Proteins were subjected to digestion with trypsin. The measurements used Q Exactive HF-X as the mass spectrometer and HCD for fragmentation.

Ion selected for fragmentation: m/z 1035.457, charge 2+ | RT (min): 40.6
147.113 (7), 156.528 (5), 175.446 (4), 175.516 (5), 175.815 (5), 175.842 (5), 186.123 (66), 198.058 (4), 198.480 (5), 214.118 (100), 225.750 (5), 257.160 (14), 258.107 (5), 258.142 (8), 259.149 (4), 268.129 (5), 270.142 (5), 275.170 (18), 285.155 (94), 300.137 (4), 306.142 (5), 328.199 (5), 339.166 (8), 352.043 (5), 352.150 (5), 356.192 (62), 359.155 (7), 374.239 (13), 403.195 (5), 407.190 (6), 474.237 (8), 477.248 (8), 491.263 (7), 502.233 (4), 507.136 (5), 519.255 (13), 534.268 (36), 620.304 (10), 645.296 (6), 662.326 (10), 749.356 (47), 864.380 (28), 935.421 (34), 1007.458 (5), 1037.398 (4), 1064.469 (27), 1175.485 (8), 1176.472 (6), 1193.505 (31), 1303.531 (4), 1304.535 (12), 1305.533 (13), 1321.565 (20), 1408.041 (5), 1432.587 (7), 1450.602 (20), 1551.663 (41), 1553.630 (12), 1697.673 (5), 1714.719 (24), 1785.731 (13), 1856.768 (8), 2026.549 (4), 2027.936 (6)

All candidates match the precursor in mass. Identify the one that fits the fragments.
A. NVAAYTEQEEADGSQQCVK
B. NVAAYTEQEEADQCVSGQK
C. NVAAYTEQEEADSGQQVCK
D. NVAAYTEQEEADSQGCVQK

Answer: D
b and y ions matched to peaks: 18 for A, 18 for B, 19 for C and 22 for D.

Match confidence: almost certain
Peak identities: {"147.11": "y(1)+", "275.17": "y(2)+", "374.24": "y(3)+", "477.25": "y(4)+", "534.27": "y(5)+", "662.33": "y(6)+", "864.38": "y(8)+", "935.42": "y(9)+", "1064.47": "y(10)+", "1193.51": "y(11)+", "1450.60": "y(13)+", "1551.66": "y(14)+", "1714.72": "y(15)+", "1785.73": "y(16)+", "1856.77": "y(17)+", "214.12": "b(2)+", "285.16": "b(3)+", "356.19": "b(4)+", "519.26": "b(5)+", "620.30": "b(6)+", "749.36": "b(7)+", "1321.57": "b(12)+", "258.14": "y(2)-NH3+", "645.30": "y(6)-NH3+", "1175.49": "y(11)-H2O+", "1176.47": "y(11)-NH3+", "1432.59": "y(13)-H2O+", "1697.67": "y(15)-NH3+", "268.13": "b(3)-NH3+", "339.17": "b(4)-NH3+", "502.23": "b(5)-NH3+", "1303.53": "b(12)-H2O+", "1304.54": "b(12)-NH3+", "186.12": "a(2)+", "257.16": "a(3)+", "328.20": "a(4)+", "491.26": "a(5)+", "258.11": "EQ internal", "306.14": "AAY internal", "359.16": "TEQ internal", "407.19": "AAYT internal", "1305.53": "b(12)-NH3+ M+1"}